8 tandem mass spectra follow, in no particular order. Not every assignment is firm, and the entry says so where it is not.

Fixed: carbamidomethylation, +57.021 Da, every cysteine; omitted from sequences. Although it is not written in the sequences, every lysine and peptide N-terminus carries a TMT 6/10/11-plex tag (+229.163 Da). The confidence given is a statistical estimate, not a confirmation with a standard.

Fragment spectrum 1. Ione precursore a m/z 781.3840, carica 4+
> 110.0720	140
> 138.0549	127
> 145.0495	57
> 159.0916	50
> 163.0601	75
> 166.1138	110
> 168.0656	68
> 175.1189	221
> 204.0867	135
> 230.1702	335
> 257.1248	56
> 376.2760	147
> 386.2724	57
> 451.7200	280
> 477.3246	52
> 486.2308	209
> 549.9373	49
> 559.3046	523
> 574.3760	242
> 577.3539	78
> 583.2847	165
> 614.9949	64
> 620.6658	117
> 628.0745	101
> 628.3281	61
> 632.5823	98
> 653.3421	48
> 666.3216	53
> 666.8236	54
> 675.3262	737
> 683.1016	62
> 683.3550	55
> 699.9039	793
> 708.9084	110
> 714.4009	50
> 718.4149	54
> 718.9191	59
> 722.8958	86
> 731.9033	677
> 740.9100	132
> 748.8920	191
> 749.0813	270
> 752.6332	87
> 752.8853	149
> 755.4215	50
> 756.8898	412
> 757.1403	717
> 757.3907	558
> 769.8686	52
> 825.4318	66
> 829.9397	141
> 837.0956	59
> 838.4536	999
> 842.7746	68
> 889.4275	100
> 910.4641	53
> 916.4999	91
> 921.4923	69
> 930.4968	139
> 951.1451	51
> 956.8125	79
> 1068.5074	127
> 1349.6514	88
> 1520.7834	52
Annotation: y1 (175.1189) | y2^2 (166.1138) | y7^2 (451.7200) | b1 (386.2724) | b10^2 (838.4536) | b10^3 (559.3046) | b12^2 (930.4968) | b12^3 (620.6658) | y8-H3PO4^2 (486.2308) | y9-H3PO4 (1068.5074) | y10-H3PO4^2 (583.2847) | y12-H3PO4 (1349.6514) | y12-H3PO4^2 (675.3262) | b10-NH3^2 (829.9397) | b12-H2O^2 (921.4923) | parent-H3PO4^4 (756.8898) | whole tag (230.1702) | parent-H3PO4^4 13C (757.1403) | parent-H3PO4^4 13C2 (757.3907)
Ranked matches:
1) RNEAFVCKPDPSPPS[+79.9663]PSEEERR: 0.85
2) something unlisted: 0.15
Intensity explained: 53%; Backbone bonds with an ion: 6 of 21

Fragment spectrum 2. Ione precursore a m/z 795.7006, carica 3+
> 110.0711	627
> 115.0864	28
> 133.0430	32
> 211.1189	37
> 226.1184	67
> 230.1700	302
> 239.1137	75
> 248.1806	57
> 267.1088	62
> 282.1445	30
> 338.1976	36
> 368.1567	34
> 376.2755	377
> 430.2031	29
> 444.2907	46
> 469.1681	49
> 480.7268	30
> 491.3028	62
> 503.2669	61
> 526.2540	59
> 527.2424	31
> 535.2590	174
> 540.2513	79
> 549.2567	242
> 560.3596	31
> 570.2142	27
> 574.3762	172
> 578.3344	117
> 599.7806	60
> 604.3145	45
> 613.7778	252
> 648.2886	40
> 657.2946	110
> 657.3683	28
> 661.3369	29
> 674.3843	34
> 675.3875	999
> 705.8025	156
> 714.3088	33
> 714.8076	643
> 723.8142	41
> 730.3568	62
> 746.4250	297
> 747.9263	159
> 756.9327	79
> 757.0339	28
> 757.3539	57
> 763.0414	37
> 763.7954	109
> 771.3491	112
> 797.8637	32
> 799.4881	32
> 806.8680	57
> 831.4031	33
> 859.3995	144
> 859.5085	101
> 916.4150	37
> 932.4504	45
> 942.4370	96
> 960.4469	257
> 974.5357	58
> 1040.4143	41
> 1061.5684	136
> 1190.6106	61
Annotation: y1 (376.2755) | y2 (491.3028) | y3 (578.3344) | y4 (675.3875) | y4^2 (338.1976) | y5 (746.4250) | y6 (859.5085) | y7 (974.5357) | y8 (1061.5684) | y9 (1190.6106) | b3 (503.2669) | b4 (604.3145) | b5 (661.3369) | b12^2 (763.7954) | b6-H3PO4 (730.3568) | b7-H3PO4 (859.3995) | b8-H3PO4 (960.4469) | b8-H2O (1040.4143) | b9-H3PO4^2 (549.2567) | b10-H3PO4^2 (613.7778) | b11-H3PO4^2 (657.2946) | b12-H3PO4^2 (714.8076) | b13-H3PO4^2 (771.3491) | b14-H3PO4^2 (806.8680) | parent-H3PO4^3 (763.0414) | TH-CO internal (211.1189) | TH internal (239.1137) | HE internal (267.1088) | ETH internal (368.1567) | HESD internal (469.1681) | imm. H (110.0711) | whole tag (230.1700)
Ranked matches:
1) GSETGS[+79.9663]ETHESDLAPSDK: 0.99
Intensity explained: 75%; Backbone bonds with an ion: 12 of 17

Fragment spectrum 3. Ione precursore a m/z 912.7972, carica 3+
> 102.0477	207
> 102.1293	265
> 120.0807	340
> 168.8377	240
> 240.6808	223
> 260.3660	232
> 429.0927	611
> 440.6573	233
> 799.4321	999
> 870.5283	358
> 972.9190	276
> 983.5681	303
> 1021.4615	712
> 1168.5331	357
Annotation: y7 (799.4321) | y9 (983.5681) | b7 (1021.4615) | b8 (1168.5331) | imm. F (120.0807)
Ranked matches:
1) VSCSDNEFTQALTAAIPPESLTR: 0.60
2) something unlisted: 0.40

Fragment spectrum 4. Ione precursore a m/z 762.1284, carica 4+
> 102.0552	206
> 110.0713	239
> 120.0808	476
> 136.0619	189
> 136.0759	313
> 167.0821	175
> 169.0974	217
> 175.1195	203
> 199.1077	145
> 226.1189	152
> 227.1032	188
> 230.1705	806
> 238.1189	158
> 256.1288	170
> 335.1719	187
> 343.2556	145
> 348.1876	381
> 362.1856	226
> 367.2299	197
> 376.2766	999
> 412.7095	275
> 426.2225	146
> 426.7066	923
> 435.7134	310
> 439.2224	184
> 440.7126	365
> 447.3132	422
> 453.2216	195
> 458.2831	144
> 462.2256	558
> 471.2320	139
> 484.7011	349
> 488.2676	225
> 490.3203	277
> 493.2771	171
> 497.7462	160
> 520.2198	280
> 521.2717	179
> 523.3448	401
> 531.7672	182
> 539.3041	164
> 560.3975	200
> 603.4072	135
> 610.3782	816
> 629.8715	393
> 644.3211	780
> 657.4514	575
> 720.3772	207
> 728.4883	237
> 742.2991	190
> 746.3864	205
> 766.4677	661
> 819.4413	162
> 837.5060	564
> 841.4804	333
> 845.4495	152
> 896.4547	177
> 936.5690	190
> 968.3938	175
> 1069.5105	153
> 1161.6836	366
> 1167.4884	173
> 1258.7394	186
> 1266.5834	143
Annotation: y1 (376.2766) | y2 (523.3448) | y3 (610.3782) | y5 (766.4677) | y6 (837.5060) | y7 (936.5690) | y9 (1161.6836) | y10 (1258.7394) | y10^2 (629.8715) | b3 (488.2676) | b5 (742.2991) | b7 (968.3938) | b10 (1167.4884) | y15-H3PO4^2 (841.4804) | b5-H3PO4 (644.3211) | b10-H3PO4 (1069.5105) | PAS-H2O internal (238.1189) | PAS internal (256.1288) | PPQVA internal (493.2771) | imm. E (102.0552) | imm. F (120.0808) | whole tag (230.1705)
Ranked matches:
1) NSGSS[+79.9663]PEAAGVPASVS[+79.9663]PPQVAGVSFK: 0.45
2) NSGS[+79.9663]SPEAAGVPASVS[+79.9663]PPQVAGVSFK: 0.25
3) NSGSS[+79.9663]PEAAGVPAS[+79.9663]VSPPQVAGVSFK: 0.15
4) NSGS[+79.9663]SPEAAGVPAS[+79.9663]VSPPQVAGVSFK: 0.10
The site of the modification is ambiguous.
Protein's organism: Rattus norvegicus

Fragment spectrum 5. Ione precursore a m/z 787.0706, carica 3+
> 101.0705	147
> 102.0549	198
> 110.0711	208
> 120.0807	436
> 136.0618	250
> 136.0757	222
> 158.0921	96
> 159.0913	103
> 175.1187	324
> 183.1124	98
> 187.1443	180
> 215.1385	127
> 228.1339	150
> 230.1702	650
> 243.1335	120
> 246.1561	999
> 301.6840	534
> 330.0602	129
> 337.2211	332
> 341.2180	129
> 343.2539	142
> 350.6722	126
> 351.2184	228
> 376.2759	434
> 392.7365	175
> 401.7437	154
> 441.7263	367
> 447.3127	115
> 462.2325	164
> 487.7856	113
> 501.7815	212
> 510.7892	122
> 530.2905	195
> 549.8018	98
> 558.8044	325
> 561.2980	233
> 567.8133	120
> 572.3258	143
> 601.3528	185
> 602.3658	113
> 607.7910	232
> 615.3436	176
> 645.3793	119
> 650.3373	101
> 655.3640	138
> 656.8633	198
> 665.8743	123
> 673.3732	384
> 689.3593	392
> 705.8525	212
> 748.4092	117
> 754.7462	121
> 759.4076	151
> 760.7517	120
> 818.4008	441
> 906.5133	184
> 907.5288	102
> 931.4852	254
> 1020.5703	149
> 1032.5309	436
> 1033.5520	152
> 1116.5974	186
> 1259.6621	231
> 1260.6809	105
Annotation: y1 (175.1187) | y2 (246.1561) | y4 (462.2325) | y5 (561.2980) | y6 (689.3593) | y7 (818.4008) | y8 (931.4852) | y9 (1032.5309) | y12 (1259.6621) | b3^2 (350.6722) | b9^2 (607.7910) | y1-NH3 (158.0921) | b3-H3PO4 (602.3658) | b3-H3PO4^2 (301.6840) | b4-H3PO4^2 (351.2184) | b5-H3PO4^2 (401.7437) | b5-H2O^2 (441.7263) | b7-H3PO4^2 (501.7815) | b8-H3PO4^2 (530.2905) | b9-H3PO4 (1116.5974) | b9-H3PO4^2 (558.8044) | b10-H3PO4^2 (615.3436) | b11-H3PO4^2 (665.8743) | b11-H2O^2 (705.8525) | LT-CO internal (187.1443) | LT internal (215.1385) | QV internal (228.1339) | LE internal (243.1335) | imm. Q (101.0705) | imm. E (102.0549) | imm. F (120.0807) | whole tag (230.1702)
Ranked matches:
1) RFS[+79.9663]VTAEGGLTLEQVTDAR: 0.99
Intensity explained: 62%; Backbone bonds with an ion: 11 of 18; Protein's organism: Rattus norvegicus

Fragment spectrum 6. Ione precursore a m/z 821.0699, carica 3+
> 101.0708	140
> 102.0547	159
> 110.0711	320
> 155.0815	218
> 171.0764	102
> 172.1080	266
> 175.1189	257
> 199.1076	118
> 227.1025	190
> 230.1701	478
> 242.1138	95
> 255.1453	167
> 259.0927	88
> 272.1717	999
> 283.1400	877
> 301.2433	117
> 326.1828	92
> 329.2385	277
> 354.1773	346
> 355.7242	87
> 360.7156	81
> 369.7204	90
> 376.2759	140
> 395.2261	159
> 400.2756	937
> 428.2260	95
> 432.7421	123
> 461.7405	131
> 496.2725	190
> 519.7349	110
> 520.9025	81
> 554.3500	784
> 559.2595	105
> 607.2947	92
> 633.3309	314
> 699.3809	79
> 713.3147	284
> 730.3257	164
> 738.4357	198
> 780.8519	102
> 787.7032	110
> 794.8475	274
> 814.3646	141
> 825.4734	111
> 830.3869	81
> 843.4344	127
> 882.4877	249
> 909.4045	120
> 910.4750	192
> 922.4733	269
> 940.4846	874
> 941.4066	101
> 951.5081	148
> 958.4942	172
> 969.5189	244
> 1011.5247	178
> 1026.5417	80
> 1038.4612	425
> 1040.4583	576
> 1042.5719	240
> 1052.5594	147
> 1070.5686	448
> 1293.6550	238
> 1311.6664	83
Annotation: y1 (175.1189) | y2 (272.1717) | y9 (941.4066) | y10 (1038.4612) | y10^2 (519.7349) | b1 (329.2385) | b2 (400.2756) | b4 (554.3500) | b6 (738.4357) | b7 (825.4734) | b8 (882.4877) | b9 (969.5189) | b10 (1070.5686) | y2-NH3 (255.1453) | y4-H3PO4 (428.2260) | y7-H3PO4 (699.3809) | y9-H3PO4 (843.4344) | y10-H3PO4 (940.4846) | y11-H3PO4 (1011.5247) | y14-H3PO4 (1293.6550) | b9-H2O (951.5081) | b10-H2O (1052.5594) | a1 (301.2433) | a10 (1042.5719) | PG internal (155.0815) | TP internal (199.1076) | GPS internal (242.1138) | PGQ internal (283.1400) | PGQA internal (354.1773) | imm. Q (101.0708) | whole tag (230.1701)
Ranked matches:
1) VAPGPSSGSTPGQAPGSSALSS[+79.9663]PR: 0.80
2) VAPGPSSGSTPGQAPGSSALS[+79.9663]SPR: 0.15
The site of the modification is ambiguous.

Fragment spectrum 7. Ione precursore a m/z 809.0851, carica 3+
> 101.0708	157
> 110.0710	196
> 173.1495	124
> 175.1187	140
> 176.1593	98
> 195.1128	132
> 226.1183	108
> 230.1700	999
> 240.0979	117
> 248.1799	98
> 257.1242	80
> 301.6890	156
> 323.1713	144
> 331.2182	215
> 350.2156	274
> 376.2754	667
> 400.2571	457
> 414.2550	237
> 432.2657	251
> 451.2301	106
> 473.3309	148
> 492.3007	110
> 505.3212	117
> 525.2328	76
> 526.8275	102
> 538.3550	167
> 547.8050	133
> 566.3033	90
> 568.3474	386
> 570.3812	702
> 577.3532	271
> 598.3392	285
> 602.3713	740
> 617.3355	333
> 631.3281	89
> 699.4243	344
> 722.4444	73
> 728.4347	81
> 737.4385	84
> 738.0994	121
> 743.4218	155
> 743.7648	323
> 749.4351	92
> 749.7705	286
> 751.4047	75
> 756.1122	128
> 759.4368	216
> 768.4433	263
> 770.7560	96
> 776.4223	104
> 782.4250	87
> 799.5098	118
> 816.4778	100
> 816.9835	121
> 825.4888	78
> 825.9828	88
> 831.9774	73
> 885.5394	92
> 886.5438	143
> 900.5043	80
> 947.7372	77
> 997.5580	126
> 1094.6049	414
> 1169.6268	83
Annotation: y1 (376.2754) | y2 (473.3309) | y3 (570.3812) | y4 (699.4243) | y4^2 (350.2156) | y7 (900.5043) | y8 (997.5580) | y9 (1094.6049) | y9^2 (547.8050) | b1 (331.2182) | b2 (432.2657) | y12-H3PO4^2 (816.4778) | b2-H2O (414.2550) | b4-H3PO4 (598.3392) | b6-H3PO4^2 (526.8275) | b7-H3PO4^2 (617.3355) | parent-H3PO4^3 (776.4223) | PPGSGE internal (525.2328) | whole tag (230.1700) | y12-H3PO4^2 13C (816.9835)
Ranked matches:
1) TTPS[+79.9663]PKT[+79.9663]PPGSGEPPK: 0.98
Intensity explained: 45%; Backbone bonds with an ion: 9 of 15

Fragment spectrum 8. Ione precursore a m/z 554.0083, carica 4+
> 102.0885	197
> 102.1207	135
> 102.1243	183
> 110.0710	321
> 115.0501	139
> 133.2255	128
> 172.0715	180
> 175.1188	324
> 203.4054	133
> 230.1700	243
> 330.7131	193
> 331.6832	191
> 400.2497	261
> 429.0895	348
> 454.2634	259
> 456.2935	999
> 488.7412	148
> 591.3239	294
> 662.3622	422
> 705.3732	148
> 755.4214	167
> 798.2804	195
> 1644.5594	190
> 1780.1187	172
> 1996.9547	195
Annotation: y1 (175.1188) | y4 (456.2935) | y8 (755.4214) | b2 (454.2634) | b3 (591.3239) | b4 (662.3622) | b4^2 (331.6832) | GG internal (115.0501) | GGG internal (172.0715) | imm. H (110.0710) | whole tag (230.1700)
Ranked matches:
1) SHHAPM[+15.9949]S[+79.9663]PGSSGGGGQPLAR: 0.60
2) SHHAPM[+15.9949]SPGS[+79.9663]SGGGGQPLAR: 0.15
3) SHHAPM[+15.9949]SPGSS[+79.9663]GGGGQPLAR: 0.10
The site of the modification is ambiguous.
Protein's organism: Rattus norvegicus

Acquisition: Derived from Rattus norvegicus. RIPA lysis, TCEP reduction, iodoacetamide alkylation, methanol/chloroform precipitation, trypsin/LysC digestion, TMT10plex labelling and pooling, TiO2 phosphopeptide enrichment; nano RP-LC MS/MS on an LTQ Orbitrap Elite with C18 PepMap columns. Digestion: trypsin. The instrument used was LTQ Orbitrap Elite.